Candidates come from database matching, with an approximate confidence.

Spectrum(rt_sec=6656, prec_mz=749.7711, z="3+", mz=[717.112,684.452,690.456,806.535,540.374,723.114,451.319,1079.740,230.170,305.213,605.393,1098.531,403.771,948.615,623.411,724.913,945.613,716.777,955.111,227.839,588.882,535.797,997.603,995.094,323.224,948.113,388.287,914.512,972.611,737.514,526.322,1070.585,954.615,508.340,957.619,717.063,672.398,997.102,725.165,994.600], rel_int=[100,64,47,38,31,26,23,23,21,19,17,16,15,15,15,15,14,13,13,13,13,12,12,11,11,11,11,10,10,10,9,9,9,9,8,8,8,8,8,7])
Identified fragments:
  451.319 y1 +K(tmtpro)
  1079.740 y4 +PVK(tmtpro)
  540.374 y4++
  672.398 y6++ +PS(ph)
  737.514 b1 +(tmtpro)-K(tmtpro)
  623.411 y6-H3PO4++
  806.535 b2-H3PO4
  403.771 b2-H3PO4++
  1070.585 b4-H3PO4
  535.797 b4-H3PO4++
  717.112 p-H3PO4+++
  305.213 whole tag
Peptide: (tmtpro)-K(tmtpro)S(ph)PS(ph)PVK(tmtpro)K(tmtpro) - 99%
Modified residues: a TMTpro tag on the N-terminus, a TMTpro tag on K1, phosphorylation on S2, phosphorylation on S4, a TMTpro tag on K7 and a TMTpro tag on K8; Molecular formula: C71[13C]28H173N15[15N]8O29P2; Monoisotopic mass: 2246.2947 Da; Matched intensity: 41%; Cleavages seen: 4 of 7; Protein match: Zinc finger protein 532 (ZNF532, Q9HCE3); Position in protein: 1006-1013; Species: Homo sapiens

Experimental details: Sample origin: Homo sapiens. Conditions of this sample: method: TMTpro 18-plex, Orbitrap HCD MS2. For digestion, trypsin was used. Fragmentation used: HCD.